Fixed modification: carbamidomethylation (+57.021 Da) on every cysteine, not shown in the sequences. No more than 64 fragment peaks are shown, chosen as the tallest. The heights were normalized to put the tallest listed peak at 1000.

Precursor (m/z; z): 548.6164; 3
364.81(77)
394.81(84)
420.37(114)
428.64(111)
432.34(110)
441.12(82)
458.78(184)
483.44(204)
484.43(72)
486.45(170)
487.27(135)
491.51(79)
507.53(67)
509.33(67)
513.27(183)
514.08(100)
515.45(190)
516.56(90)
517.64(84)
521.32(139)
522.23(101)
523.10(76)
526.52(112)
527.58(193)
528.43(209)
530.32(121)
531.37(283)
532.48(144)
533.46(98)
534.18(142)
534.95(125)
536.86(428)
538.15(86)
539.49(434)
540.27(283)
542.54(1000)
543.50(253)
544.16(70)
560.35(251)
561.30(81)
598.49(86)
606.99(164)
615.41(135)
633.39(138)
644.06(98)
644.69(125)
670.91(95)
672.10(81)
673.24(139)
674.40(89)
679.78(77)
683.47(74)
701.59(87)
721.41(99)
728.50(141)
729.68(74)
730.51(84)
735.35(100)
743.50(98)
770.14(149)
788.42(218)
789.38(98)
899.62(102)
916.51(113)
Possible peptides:
- ASKEQALQDLQQER (prob. 99%)
Formula: C67H114N22O26
Monoisotopic mass: 1642.8275 Da
Explained intensity: 22%
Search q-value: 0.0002
Assignments: 364.81 b7(2+) | 432.34 y3 | 458.78 y7(2+) | 486.45 b9(2+) | 515.45 y8(2+) | 560.35 y4 | 561.30 y4 iso1 | 606.99 b11(2+) | 615.41 b6 | 728.50 b7 | 729.68 b7 iso1 | 743.50 y12(2+) | 788.42 y6 | 789.38 y6 iso1 | 916.51 y7

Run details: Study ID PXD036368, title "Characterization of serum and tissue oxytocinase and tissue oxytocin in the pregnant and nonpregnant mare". Origin (species): Equus caballus. Enzyme used for proteolysis: trypsin. Instrument | Orbitrap Fusion. Expect fragment mass errors of up to 0.5 m/z.